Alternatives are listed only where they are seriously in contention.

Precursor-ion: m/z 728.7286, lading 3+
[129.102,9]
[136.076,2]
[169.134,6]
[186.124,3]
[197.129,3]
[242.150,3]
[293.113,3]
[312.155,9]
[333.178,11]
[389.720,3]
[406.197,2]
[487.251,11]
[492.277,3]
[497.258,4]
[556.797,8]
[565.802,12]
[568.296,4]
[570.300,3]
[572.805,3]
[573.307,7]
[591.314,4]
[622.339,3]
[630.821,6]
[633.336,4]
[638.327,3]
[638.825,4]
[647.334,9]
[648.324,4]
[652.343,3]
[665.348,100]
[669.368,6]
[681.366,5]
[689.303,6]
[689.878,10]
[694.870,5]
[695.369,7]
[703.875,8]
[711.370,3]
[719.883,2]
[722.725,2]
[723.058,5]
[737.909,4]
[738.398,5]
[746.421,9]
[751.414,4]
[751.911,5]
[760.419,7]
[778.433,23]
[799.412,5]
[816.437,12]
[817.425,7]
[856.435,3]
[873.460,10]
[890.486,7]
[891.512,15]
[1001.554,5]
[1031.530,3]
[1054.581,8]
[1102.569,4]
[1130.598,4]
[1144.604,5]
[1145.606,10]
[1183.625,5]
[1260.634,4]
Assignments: 497.258 = y4 | 568.296 = y5 +A | 665.348 = y6 +P | 333.178 = y6++ | 778.433 = y7 +L | 389.720 = y7++ | 891.512 = y8 +L | 1054.581 = y9 +Y | 1183.625 = y10 +E | 570.300 = b5 | 669.368 = b6 +V | 816.437 = b7 +F | 873.460 = b8 +G | 1001.554 = b9 +K | 1130.598 = b10 +E | 565.802 = b10++ | 647.334 = b11++ +Y | 703.875 = b12++ +L | 760.419 = b13++ +L | 648.324 = y6-NH3 | 652.343 = b6-NH3 | 799.412 = b7-NH3 | 856.435 = b8-NH3 | 492.277 = b9-H2O++ | 556.797 = b10-H2O++ | 638.327 = b11-H2O++ | 638.825 = b11-NH3++ | 694.870 = b12-H2O++ | 695.369 = b12-NH3++ | 751.414 = b13-H2O++ | 751.911 = b13-NH3++ | 722.725 = p-H2O+++ | 723.058 = p-NH3+++ | 186.124 = GK internal | 293.113 = EY internal | 406.197 = EYL internal | 136.076 = imm(Y)
Sequences that fit: {"QAVRDVFGKEYLLPAHQGR": "99%"}
Mods: none | Chemical formula: C98H154N30O27 | Calculated mass: 2183.1600 Da | Precursor mass error: +1.8 ppm | Explained intensity: 68% | Bonds covered: 11 of 18 | Protein's organism: Akkermansia muciniphila | Observed mass: 2183.164 Da

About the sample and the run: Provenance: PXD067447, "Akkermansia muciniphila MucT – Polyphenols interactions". The sample was obtained from Akkermansia muciniphila ATCC BAA-835. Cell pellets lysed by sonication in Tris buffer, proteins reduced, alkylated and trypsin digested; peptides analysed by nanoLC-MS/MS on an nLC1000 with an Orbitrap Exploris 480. Recorded for this sample: strain: MucT (ATCC BAA-835); material: cells; medium: basal medium; treatment: vehicle control; time: 21 h. The protease here was trypsin. Spectra were recorded on Orbitrap Exploris 480 using HCD fragmentation.